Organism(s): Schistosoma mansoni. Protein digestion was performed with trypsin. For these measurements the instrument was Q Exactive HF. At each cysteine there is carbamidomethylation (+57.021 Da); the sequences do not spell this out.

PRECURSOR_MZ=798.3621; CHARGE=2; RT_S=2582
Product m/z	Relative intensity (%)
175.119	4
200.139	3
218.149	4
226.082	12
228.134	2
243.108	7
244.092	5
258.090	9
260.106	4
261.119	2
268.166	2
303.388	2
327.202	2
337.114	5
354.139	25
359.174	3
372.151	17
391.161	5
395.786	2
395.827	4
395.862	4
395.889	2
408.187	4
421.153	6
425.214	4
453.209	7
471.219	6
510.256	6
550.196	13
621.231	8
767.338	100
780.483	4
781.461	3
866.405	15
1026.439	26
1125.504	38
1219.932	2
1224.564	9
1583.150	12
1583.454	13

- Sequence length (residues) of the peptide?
  A total of 13 residues.

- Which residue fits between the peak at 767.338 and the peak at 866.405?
  The gap amounts to 99.067; the matching residue is valine (V) at residue mass 99.068.

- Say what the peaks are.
  y2 +AK (218.149), y4 +YE (510.256), y6 +PC (767.338), y7 +V (866.405), y8 +C (1026.439), y9 +V (1125.504), y10 +V (1224.564), b2 +EN (244.092), b3 +Q (372.151), b4 +V (471.219), y2-H2O (200.139), b2-H2O (226.082), b3-H2O (354.139), b4-H2O (453.209), internal-QV (228.134), internal-NQ (243.108), internal-PC (258.090), internal-VC (260.106), internal-QVV (327.202), internal-VVC (359.174), internal-PCY (421.153), internal-PCYE (550.196), internal-PCYEA (621.231)

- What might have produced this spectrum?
  ENQVVCVPCYEAK, high

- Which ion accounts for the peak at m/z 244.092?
  The peak at m/z 244.092 is assigned to b2, which represents the first 2 residues (EN), charge 1+.

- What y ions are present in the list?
  y2, y4, y6, y7, y8, y9 and y10.

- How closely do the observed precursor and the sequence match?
  Theory gives m/z 798.3633; the error is then -1.5 ppm.

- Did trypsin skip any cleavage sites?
  None were missed.